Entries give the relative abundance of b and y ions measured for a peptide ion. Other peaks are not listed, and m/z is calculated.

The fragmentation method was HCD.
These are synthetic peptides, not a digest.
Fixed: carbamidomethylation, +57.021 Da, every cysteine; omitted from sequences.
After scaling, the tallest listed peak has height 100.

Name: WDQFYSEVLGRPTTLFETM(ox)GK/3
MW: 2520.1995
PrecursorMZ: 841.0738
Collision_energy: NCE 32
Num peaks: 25
147.113 24 y1
204.134 58 y2
302.114 59 b2
351.170 33 y3
430.172 60 b3
452.217 51 y4
577.241 14 b4
581.260 16 y5
648.834 5 y11^2
677.345 49 y12^2
728.328 16 y6
733.887 49 y13^2
740.304 4 b5
783.421 40 y14^2
847.943 24 y15^2
891.459 99 y16^2
942.460 7 y8
972.990 100 y17^2
1046.525 62 y18^2
1110.554 26 y19^2
1140.561 22 y10
1159.544 7 b19^2
1168.067 34 y20^2
1353.683 12 y12
1466.767 8 y13

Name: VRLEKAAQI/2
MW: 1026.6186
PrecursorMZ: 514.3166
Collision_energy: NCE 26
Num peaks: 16
132.102 6 y1
256.177 12 b2
260.160 39 y2
331.198 14 y3
349.221 9 b6^2
369.261 5 b3
384.740 12 b7^2
402.235 6 y4
448.769 100 b8^2
498.303 40 b4
530.330 10 y5
626.398 35 b5
697.436 49 b6
768.473 100 b7
772.456 16 y7
896.531 9 b8

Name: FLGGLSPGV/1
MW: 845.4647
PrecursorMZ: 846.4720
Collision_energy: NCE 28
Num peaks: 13
175.108 4 y2
261.160 9 b2
272.160 100 y3
318.181 3 b3
359.193 74 y4
375.203 18 b4
472.277 1 y5
488.287 12 b5
575.319 45 b6
586.320 8 y7
672.372 4 b7
699.404 1 y8
729.393 4 b8

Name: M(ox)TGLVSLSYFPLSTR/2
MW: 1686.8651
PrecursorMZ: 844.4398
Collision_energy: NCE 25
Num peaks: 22
175.119 2 y1
249.090 21 b2
276.167 3 y2
306.112 12 b3
363.199 6 y3
419.196 38 b4
518.264 27 b5
573.336 39 y5
605.296 6 b6
718.380 5 b7
720.404 25 y6
805.412 3 b8
883.467 22 y7
968.476 2 b9
970.499 58 y8
1083.583 27 y9
1115.544 4 b10
1170.615 100 y10
1269.684 48 y11
1382.768 6 y12
1439.789 10 y13
1540.837 2 y14

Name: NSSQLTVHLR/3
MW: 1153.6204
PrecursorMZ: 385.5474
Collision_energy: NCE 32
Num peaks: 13
175.119 35 y1
202.082 13 b2
213.135 31 y3^2
262.669 12 y4^2
288.203 31 y2
313.193 20 y5^2
369.735 12 y6^2
425.262 100 y3
477.280 2 y8^2
524.330 39 y4
625.378 76 y5
738.462 41 y6
866.521 4 y7